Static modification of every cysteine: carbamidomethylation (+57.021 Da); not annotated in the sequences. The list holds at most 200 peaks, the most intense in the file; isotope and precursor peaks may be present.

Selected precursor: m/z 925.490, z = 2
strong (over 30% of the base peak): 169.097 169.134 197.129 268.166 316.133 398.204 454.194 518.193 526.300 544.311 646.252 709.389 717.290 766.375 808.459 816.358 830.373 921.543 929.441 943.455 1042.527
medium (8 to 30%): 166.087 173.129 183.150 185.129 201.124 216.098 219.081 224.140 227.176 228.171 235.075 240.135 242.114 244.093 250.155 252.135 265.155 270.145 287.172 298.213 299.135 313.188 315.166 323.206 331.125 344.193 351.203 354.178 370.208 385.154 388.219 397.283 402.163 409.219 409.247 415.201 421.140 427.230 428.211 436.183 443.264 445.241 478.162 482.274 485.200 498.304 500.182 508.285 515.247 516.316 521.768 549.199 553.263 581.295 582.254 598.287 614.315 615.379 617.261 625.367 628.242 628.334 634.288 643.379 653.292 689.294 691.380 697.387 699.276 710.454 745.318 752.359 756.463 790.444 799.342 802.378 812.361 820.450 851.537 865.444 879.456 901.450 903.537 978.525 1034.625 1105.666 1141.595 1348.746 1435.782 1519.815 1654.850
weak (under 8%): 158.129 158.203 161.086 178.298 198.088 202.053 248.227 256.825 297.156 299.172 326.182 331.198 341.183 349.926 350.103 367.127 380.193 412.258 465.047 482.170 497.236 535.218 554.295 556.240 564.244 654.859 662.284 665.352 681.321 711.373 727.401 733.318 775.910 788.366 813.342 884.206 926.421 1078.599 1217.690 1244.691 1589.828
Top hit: VPAM(ox)SDQAIIVKGTGTVF - 0.99
Modifications: oxidation on M4
Formula: C82H136N20O26S
Monoisotopic mass: 1848.9655 Da
Share of listed intensity explained: 45%
Cleavages seen: 13 of 17
Protein: Probable methylcrotonoyl-CoA carboxylase beta chain, mitochondrial (mccc-2, P34385)
Position in protein: 268-285
Species: Caenorhabditis elegans
Order not fixed by the main ion series: V1-P2, G13-T16
Assignments: 166.09 [y1]; 265.16 [y2]; 581.30 [y6]; 709.39 [y7]; 808.46 [y8]; 921.54 [y9]; 1034.63 [y10]; 1105.67 [y11]; 1348.75 [y13]; 1435.78 [y14]; 197.13 [b2]; 268.17 [b3]; 415.20 [b4]; 617.26 [b6]; 745.32 [b7]; 816.36 [b8]; 929.44 [b9]; 1042.53 [b10]; 1141.60 [b11]; 691.38 [y7-H2O]; 790.44 [y8-H2O]; 903.54 [y9-H2O]; 250.16 [b3-H2O]; 351.20 [b4-CH4SO]; 553.26 [b6-CH4SO]; 681.32 [b7-CH4SO]; 752.36 [b8-CH4SO]; 865.44 [b9-CH4SO]; 978.53 [b10-CH4SO]; 654.86 [b13-H2O(2+)]; 169.13 [a2]; 788.37 [a8]; 901.45 [a9]; 198.09 [int(GTG-H2O)]; 216.10 [int(GTG)]; 287.17 [int(KGT)]; 298.21 [int(AII)]; 313.19 [int(QAI)]; 316.13 [int(PAM(ox))]; 331.13 [int(SDQ)]; 344.19 [int(KGTG)]; 350.10 [int(M(ox)SD)]; 397.28 [int(AIIV)]; 402.16 [int(SDQA)]; 421.14 [int(AM(ox)SD)]; 428.21 [int(DQAI)]; 478.16 [int(M(ox)SDQ)]; 518.19 [int(PAM(ox)SD)]; 646.25 [int(PAM(ox)SDQ)]

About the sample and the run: Origin (species): Caenorhabditis elegans. Sample details: strain: syp-4::ha(ie29); gfp::cosa-1(meIs8); genotype: HA-tagged SYP-4, GFP-tagged COSA-1; material: meiotic nuclei from germline; time: young adult (48 hours after L1); medium: peptone-enriched nematode growth medium with E. coli OP50; treatment: bait: anti-HA antibody (SYP-4::HA); extract: anti-HA immunoprecipitation, in-gel digestion. Peptides were produced with chymotrypsin as the protease.